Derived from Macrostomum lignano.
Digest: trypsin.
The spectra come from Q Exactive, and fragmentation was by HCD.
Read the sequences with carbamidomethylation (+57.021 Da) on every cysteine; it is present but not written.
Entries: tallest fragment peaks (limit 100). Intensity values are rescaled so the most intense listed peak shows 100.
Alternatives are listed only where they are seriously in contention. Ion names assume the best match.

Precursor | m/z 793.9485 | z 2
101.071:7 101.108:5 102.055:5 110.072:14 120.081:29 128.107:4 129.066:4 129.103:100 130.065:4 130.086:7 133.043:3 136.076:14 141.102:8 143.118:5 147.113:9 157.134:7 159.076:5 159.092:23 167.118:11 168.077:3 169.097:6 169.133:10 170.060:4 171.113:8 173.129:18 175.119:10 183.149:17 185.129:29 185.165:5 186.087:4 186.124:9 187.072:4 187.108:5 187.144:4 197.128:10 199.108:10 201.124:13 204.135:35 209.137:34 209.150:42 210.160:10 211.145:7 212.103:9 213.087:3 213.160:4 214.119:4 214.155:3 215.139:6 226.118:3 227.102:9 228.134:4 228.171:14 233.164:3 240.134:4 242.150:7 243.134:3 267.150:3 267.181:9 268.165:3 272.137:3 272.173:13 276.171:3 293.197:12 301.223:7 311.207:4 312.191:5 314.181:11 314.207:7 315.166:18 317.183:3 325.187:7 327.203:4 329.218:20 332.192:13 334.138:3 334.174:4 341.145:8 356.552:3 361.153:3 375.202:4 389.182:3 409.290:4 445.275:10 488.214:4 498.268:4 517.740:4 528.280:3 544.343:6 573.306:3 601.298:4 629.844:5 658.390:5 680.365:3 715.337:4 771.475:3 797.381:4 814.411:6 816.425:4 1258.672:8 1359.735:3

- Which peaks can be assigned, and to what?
  147.113,y1 +K
204.135,y2 +G
332.192,y3 +Q
445.275,y4 +L
544.343,y5 +V
658.390,y6 +N
771.475,y7 +L
1258.672,y11
629.844,y11^2+
1359.735,y12 +T
680.365,y12^2+
228.171,b2 +KV
329.218,b3 +T
816.425,b7
129.103,y1-18
130.086,y1-17
186.124,y2-18
187.108,y2-17
314.181,y3-18
315.166,y3-17
210.160,b2-18
211.145,b2-17
311.207,b3-18
312.191,b3-17
101.108,a1
301.223,a3
327.203,int LNV
341.145,int PEN
375.202,int NFL
488.214,int PENF
601.298,int PENFL
715.337,int PENFLN
101.071,immonium Q
102.055,immonium E
120.081,immonium F

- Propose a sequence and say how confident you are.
  KVTPENFLNVLQGK
Confidence in the match: high, 99%

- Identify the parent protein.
  Hemoglobinase (BOX15_Mlig022794g3, A0A267DPL3), residues 125 to 138 (other genes whose proteins hold it: 3).

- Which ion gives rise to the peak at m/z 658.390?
  mz=658.390; ion=y6; description=the last 6 residues (NVLQGK), charge 1+

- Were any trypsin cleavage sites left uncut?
  Yes: after K1 (1 in all).

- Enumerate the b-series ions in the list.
  b2, b3 and b7.